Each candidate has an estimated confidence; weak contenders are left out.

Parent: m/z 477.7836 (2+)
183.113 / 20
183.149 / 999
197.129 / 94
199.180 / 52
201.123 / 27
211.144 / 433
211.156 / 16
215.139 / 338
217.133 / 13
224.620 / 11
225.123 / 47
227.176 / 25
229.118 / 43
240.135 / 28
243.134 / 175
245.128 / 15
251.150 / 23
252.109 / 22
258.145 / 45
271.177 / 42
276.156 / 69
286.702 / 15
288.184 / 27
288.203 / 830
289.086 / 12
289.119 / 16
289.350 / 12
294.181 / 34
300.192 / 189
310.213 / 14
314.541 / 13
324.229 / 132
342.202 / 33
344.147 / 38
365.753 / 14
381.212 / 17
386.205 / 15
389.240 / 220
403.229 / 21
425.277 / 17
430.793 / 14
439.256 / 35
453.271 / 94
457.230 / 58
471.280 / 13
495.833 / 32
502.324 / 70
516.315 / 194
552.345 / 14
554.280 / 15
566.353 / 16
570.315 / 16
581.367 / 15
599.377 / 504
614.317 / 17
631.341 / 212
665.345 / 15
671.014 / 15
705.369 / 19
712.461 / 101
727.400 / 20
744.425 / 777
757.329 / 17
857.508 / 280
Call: PILDLDLR 99%
Mass error: -2.0 ppm; Source protein: Nicotinate-nucleotide--dimethylbenzimidazole phosphoribosyltransferase (cobT, Q8KDU8); Protein positions: 309-316; Order not fixed by the main ion series: L7-R8
Marked peaks: 288.203 -> y2, 403.229 -> y3, 516.315 -> y4, 631.341 -> y5, 744.425 -> y6, 857.508 -> y7, 211.144 -> b2, 324.229 -> b3, 439.256 -> b4, 552.345 -> b5, 271.177 -> y2-NH3, 386.205 -> y3-NH3, 614.317 -> y5-NH3, 727.400 -> y6-NH3, 183.149 -> a2, 199.180 -> int IL-CO, 201.123 -> int LD-CO, 227.176 -> int IL, 229.118 -> int LD, 342.202 -> int ILD, 344.147 -> int DLD, 457.230 -> int LDLD

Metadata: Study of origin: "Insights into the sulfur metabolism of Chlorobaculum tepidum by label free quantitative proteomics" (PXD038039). Biological source: Chlorobaculum tepidum TLS. The sample: material: whole cell lysate; time: 40 hours post incubation. The enzyme used for digestion was trypsin. Fragmentation mode: HCD.